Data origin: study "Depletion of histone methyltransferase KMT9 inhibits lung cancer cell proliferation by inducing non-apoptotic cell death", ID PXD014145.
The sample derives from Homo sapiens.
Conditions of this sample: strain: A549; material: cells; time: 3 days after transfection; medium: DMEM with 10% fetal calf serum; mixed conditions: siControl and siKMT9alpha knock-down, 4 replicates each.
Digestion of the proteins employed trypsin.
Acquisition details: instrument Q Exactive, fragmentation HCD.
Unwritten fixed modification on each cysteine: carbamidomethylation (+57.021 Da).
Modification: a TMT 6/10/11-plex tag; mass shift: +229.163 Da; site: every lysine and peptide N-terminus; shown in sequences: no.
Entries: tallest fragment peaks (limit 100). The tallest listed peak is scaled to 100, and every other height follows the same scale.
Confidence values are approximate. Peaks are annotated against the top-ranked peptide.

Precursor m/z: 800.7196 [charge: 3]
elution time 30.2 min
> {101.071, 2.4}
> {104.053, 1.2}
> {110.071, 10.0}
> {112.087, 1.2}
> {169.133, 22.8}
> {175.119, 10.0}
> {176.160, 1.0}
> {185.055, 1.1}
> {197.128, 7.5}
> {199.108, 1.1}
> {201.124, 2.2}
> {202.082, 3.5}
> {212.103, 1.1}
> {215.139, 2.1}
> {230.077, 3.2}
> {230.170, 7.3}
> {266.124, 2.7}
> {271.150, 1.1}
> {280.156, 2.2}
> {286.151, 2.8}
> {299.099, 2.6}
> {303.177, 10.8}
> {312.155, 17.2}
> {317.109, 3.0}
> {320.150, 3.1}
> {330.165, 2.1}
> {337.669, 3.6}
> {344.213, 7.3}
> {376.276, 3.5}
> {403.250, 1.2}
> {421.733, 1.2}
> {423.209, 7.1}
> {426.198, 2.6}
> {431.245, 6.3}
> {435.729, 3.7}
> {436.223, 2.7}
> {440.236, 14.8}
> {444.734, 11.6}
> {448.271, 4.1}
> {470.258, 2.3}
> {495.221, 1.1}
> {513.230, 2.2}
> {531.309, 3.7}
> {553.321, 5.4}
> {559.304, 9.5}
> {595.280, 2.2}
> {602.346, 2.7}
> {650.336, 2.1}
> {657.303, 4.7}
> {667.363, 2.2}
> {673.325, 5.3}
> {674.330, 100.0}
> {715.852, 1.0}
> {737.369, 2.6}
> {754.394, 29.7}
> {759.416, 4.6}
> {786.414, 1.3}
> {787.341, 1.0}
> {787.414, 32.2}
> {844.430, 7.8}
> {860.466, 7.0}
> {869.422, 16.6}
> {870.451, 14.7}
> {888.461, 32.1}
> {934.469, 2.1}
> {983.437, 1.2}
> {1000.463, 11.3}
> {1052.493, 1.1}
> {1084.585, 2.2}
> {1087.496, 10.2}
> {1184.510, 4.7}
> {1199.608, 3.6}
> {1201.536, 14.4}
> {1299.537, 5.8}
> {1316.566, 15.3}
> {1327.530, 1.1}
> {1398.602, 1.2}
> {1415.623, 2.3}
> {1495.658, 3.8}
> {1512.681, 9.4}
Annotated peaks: y1 at 175.12 | y2 at 303.18 | y3 at 440.24 | y4 at 553.32 | y5 at 667.36 | y6 at 754.39 | y7 at 869.42 | y8 at 1000.46 | y9 at 1087.50 | y10 at 1201.54 | y11 at 1316.57 | y12 at 1415.62 | y13 at 1512.68 | b1 at 344.21 | b2 at 431.25 | b3 at 559.30 | b4 at 674.33 | b5 at 787.41 | b6 at 888.46 | b8 at 1084.59 | b9 at 1199.61 | y2-NH3 at 286.15 | y3-NH3 at 423.21 | y5-NH3 at 650.34 | y6-NH3 at 737.37 | y8-NH3 at 983.44 | y10-NH3 at 1184.51 | y11-NH3 at 1299.54 | y12-NH3 at 1398.60 | y13-NH3 at 1495.66 | b4-NH3 at 657.30 | b6-H2O at 870.45 | a2 at 403.25 | a3 at 531.31 | a5 at 759.42 | a6 at 860.47 | PV-CO internal at 169.13 | PV internal at 197.13 | TP internal at 199.11 | NS internal at 202.08 | IT internal at 215.14 | DN internal at 230.08 | HQ internal at 266.12 | DNS-H2O internal at 299.10 | PVD internal at 312.16 | DNS internal at 317.11 | DIT internal at 330.17 | PVDN internal at 426.20 | PVDNS internal at 513.23 | Q immonium at 101.07 | M immonium at 104.05 | H immonium at 110.07 | R-NH3 immonium at 112.09 | cleaved tag at 230.17
ID: NSQDITPVDNSMDSNIHQR
Probability: 99%
Molecular formula: C94[13C]4H159N30[15N]O37S; Calculated monoisotopic mass: 2399.1338 Da; Mass error: +1.3 ppm; Intensity explained: 88%; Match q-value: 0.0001; Protein: Neogenin (NEO1, Q92859); Precursor neutral mass: 2399.137 Da; Order not fixed by the main ion series: none